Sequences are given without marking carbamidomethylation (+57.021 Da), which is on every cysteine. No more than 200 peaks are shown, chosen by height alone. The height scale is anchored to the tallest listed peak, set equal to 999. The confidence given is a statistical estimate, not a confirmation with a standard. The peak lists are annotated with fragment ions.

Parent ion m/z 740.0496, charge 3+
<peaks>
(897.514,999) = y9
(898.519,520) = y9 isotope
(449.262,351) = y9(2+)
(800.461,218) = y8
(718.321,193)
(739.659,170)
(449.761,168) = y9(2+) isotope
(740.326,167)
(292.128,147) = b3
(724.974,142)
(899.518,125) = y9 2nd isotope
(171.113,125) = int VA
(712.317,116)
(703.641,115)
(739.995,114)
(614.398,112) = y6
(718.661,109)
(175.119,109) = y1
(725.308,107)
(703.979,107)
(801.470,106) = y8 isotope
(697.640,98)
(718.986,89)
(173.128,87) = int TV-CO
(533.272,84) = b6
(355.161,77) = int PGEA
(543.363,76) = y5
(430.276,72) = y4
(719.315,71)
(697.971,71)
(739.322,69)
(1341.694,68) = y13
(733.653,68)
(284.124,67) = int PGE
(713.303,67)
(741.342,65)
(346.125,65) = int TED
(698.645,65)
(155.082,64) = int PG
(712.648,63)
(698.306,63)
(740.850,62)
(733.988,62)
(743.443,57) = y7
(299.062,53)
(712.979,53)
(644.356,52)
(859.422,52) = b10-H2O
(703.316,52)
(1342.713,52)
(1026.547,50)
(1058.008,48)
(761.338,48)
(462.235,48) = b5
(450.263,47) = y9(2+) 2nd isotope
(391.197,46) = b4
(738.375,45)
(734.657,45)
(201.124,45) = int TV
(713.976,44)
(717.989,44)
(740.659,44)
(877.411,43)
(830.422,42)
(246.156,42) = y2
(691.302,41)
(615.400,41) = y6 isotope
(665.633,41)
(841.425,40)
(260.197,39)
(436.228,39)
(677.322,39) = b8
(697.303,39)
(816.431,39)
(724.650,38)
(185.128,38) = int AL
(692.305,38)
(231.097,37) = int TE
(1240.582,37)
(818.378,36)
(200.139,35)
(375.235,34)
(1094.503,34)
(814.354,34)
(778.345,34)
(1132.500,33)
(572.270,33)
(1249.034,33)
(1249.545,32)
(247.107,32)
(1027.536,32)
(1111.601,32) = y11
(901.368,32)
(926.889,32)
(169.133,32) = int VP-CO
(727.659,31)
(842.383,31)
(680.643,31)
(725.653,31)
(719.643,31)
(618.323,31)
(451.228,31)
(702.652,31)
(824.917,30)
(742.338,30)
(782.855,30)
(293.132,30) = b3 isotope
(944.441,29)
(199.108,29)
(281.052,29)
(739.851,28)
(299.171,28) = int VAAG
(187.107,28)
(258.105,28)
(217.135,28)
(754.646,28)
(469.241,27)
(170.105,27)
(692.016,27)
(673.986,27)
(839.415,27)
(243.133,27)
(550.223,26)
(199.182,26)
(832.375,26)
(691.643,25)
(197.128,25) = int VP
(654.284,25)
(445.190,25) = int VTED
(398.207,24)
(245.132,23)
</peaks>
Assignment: GAYVAAGSTVTEDVPGEALAIAR (0.99)
PTMs: none
Molecular formula: C96H156N26O34
Calculated mass: 2217.1277 Da
Cleavages seen: 15 of 22
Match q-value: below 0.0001
Protein's organism: Bacillus atrophaeus
Measured neutral mass: 2217.127 Da
Residues whose order the peaks leave open: G1-Y3, G7-S8, T9-V10, T11-E12, D13-V14, A20-I21

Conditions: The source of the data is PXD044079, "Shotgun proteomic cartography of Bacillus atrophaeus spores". Sample source (organism): Bacillus atrophaeus ATCC 9372. Conditions of this sample: strain: ATCC 9372; material: spores; extract: SDS-PAGE single band, trypsin digest. Proteins were cut into peptides with trypsin. Which instrument? Q Exactive HF.